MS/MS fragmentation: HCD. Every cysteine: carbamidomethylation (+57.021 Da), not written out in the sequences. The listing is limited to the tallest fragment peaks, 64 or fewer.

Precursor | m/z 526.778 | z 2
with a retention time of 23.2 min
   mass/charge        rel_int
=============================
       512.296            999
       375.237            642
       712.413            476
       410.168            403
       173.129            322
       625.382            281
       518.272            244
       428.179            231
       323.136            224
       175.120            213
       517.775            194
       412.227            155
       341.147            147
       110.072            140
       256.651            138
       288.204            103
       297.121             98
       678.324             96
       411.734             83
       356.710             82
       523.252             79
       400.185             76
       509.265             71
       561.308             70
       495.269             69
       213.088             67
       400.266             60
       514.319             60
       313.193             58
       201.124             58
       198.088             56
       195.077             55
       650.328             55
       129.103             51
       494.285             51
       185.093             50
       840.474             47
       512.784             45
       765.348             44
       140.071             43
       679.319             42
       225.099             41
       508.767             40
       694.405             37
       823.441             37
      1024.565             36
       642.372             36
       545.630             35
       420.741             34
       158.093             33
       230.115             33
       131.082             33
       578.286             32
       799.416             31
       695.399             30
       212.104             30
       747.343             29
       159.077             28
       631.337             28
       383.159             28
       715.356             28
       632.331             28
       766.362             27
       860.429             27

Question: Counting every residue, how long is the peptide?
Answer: A total of 9 residues.

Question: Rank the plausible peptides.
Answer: [Gln->pyro-Glu]-QTQSLHSLR
Reliability: high, 99%

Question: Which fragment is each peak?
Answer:
| m/z | ion |
|---|---|
| 175.120 | y1+ |
| 288.204 | y2+ |
| 375.237 | y3+ |
| 512.296 | y4+ |
| 256.651 | y4++ |
| 625.382 | y5+ |
| 313.193 | y5++ |
| 712.413 | y6+ |
| 356.710 | y6++ |
| 840.474 | y7+ |
| 420.741 | y7++ |
| 213.088 | b2+ |
| 341.147 | b3+ |
| 428.179 | b4+ |
| 678.324 | b6+ |
| 765.348 | b7+ |
| 158.093 | y1-NH3+ |
| 494.285 | y4-H2O+ |
| 495.269 | y4-NH3+ |
| 694.405 | y6-H2O+ |
| 823.441 | y7-NH3+ |
| 411.734 | y7-H2O++ |
| 412.227 | y7-NH3++ |
| 195.077 | b2-H2O+ |
| 323.136 | b3-H2O+ |
| 410.168 | b4-H2O+ |
| 523.252 | b5-H2O+ |
| 747.343 | b7-H2O+ |
| 860.429 | b8-H2O+ |
| 185.093 | a2+ |
| 400.185 | a4+ |
| 650.328 | a6+ |
| 517.775 | precursor-H2O++ |
| 518.272 | precursor-NH3++ |
| 173.129 | int. SL-CO |
| 201.124 | int. SL |
| 212.104 | int. TQ-H2O |
| 225.099 | int. HS |
| 230.115 | int. TQ |
| 110.072 | immonium H |

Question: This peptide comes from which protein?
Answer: DNA fragmentation factor subunit alpha (DFFA, O00273), residues 299 to 307.

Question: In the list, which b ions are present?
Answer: b2, b3, b4, b6 and b7.

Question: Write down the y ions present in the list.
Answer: y1, y2, y3, y4, y5, y6 and y7.